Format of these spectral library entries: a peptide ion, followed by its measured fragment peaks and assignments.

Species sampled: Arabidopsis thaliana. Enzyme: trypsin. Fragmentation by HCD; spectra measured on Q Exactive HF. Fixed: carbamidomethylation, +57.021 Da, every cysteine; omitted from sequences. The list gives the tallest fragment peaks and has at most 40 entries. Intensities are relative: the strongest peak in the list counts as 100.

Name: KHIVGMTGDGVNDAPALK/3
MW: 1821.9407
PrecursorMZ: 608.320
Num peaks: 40
120.081 6
129.102 49 y1-H2O
130.086 21 y1-NH3
136.075 6
141.102 6 internal-AP-CO
147.113 18 y1
157.097 7 internal-VG
159.076 8 internal-TG
169.097 32 internal-AP
175.119 19
189.068 5 internal-GM
226.118 6
230.077 21 internal-ND
231.124 31
240.134 6 internal-APA
242.186 5 y2-H2O
251.150 13 internal-HI
260.197 21 y2
266.162 18 b2
274.103 14 internal-TGD
279.146 6
282.182 19 internal-PAL
283.140 8
301.115 18 internal-NDA
347.675 5
350.220 6 internal-HIV
361.235 15 b3-H2O
379.246 8 b3
418.204 5
428.287 100 y4
470.241 5 b9 2+
478.315 7 b4
499.324 49 y5
535.338 6 b5
614.350 20 y6
666.376 9 b6
711.370 16 y7-NH3
728.395 82 y7
884.483 6 y9
996.499 43 b10
Confidence: confident

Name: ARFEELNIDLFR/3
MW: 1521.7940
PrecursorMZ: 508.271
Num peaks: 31
120.081 52 Imm-F
129.102 5
136.076 6
155.118 6
158.093 10 y1-NH3
175.119 51 y1
183.113 6
201.123 21
202.108 25
211.119 10 b2-NH3
213.087 10
228.146 7 b2
305.160 11 y2-NH3
322.188 22 y2
346.075 6
375.217 7 b3
390.097 8
434.124 73
435.271 70 y3
476.266 7 a4
504.259 27 b4
550.298 96 y4
605.303 25 a5
633.297 100 b5
663.386 34 y5
718.386 10 a6
746.385 12 b6
760.398 8 y6-NH3
777.424 23 y6
832.438 10 a7
860.427 55 b7
Confidence: confident

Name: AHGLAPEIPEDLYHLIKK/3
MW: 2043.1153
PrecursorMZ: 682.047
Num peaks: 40
120.081 18
129.102 56 y1-H2O
130.086 24 y1-NH3
136.076 25 Imm-Y
136.087 15
147.113 19 y1
181.109 20 a2
192.077 31
199.107 32 internal-PE-CO
209.103 67 b2
227.102 84 internal-PE
251.150 14 internal-HL
266.124 50 b3
275.207 16 y2
298.141 14 internal-APE
301.130 14 internal-YH
340.186 17 internal-PEI
342.129 36 internal-PED
351.212 14 a4
379.209 50 b4
414.213 26 internal-LYH
415.209 20
422.247 18
450.245 100 b5
455.215 10 internal-IPED
501.379 13 y4
628.356 28 y10 2+
638.439 13 y5
641.306 16
642.321 16
676.341 52 b7
718.390 9
755.325 25
789.428 19 b8
801.500 13 y6
840.427 10
868.421 43
981.509 27
1029.612 19 y8
1255.709 53 y10
Confidence: confident